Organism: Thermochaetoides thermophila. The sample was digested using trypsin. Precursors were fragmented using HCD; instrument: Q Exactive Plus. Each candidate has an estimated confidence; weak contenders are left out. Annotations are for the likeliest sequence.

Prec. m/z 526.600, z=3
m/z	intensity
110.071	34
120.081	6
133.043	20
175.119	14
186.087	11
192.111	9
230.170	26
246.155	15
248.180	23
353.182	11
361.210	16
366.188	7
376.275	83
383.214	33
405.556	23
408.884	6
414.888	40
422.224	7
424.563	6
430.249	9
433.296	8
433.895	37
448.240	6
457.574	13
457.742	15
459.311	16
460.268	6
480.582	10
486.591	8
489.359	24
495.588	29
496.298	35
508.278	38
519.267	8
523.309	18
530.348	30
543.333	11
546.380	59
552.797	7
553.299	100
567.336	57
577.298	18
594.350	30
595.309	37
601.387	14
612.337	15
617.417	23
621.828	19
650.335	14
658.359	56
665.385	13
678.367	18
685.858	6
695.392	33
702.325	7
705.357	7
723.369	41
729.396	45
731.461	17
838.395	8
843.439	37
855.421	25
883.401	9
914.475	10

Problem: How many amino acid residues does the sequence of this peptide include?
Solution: A total of 11 residues.

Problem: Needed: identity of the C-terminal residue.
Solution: Arginine [R].

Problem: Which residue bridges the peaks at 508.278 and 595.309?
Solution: With a residue mass of 87.032, serine (S) matches the gap of 87.031.

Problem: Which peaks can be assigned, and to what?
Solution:
mz,ion
175.12,y_1
246.16,y_2
383.21,y_3
192.11,y_3++
496.30,y_4
567.34,y_5
695.39,y_6
855.42,y_7
361.21,b_1
508.28,b_2
595.31,b_3
723.37,b_4
883.40,b_5
366.19,y_3-NH3
678.37,y_6-NH3
838.40,y_7-NH3
577.30,b_3-H2O
705.36,b_4-H2O
110.07,immonium H
120.08,immonium F
133.04,immonium C(cam)
230.17,tag ion

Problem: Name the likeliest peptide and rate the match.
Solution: [+229.1629]-MFSQC[+57.0215]QAIHAR 0.99

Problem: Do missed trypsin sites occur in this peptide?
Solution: No missed sites.

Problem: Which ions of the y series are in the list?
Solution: y1, y2, y3, y4, y5, y6 and y7.

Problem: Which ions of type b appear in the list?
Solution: b1, b2, b3, b4 and b5.